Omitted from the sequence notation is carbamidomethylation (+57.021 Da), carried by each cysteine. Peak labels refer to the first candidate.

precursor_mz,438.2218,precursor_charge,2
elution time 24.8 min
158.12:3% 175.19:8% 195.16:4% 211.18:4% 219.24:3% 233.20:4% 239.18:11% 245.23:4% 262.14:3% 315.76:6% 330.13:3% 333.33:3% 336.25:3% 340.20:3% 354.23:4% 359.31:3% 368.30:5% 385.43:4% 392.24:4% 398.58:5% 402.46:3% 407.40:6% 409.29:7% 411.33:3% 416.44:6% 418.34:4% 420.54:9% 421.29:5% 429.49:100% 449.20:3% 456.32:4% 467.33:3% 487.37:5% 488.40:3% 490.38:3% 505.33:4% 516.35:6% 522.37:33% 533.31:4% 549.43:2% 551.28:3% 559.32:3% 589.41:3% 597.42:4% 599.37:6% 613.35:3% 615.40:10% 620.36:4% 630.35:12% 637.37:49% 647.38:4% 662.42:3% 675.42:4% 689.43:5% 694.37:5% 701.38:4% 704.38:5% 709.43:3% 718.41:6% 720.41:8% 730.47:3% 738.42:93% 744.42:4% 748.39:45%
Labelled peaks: y1 +R 175.19 | y2 +S 262.14 | y3 +F 409.29 | y4 +L 522.37 | y5 +D 637.37 | y6 +T 738.42 | b2 +HT 239.18 | b3 +D 354.23 | b4 +L 467.33 | b6 +FS 701.38 | y1-NH3 158.12 | y2-NH3 245.23 | y3-NH3 392.24 | y4-NH3 505.33 | y5-NH3 620.36 | y6-H2O 720.41 | b3-H2O 336.25 | a2 211.18 | p-H2O²⁺ 429.49
Call: HTDLFSR, probability 0.99
PTMs: none | Molecular formula: C38H58N12O12 | Calculated monoisotopic mass: 874.4297 Da | Precursor mass error: -0.8 ppm | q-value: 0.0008

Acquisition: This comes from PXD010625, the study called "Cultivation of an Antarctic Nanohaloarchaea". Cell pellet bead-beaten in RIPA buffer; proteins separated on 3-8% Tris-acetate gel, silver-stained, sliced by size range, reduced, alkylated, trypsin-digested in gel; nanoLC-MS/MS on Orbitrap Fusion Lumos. Sample details: run type: fraction series; organism: Candidatus Nanohaloarchaeum antarcticus with Halorubrum lacusprofundi (enrichment co-culture); material: cells (whole cell protein extract); extract: SDS-PAGE gel slice, in-gel trypsin digest; fraction: gel slice below 52 kDa. Proteins were digested with trypsin. MS/MS acquired on Orbitrap Fusion Lumos. MS2 resolution: low (0.5 m/z tolerance).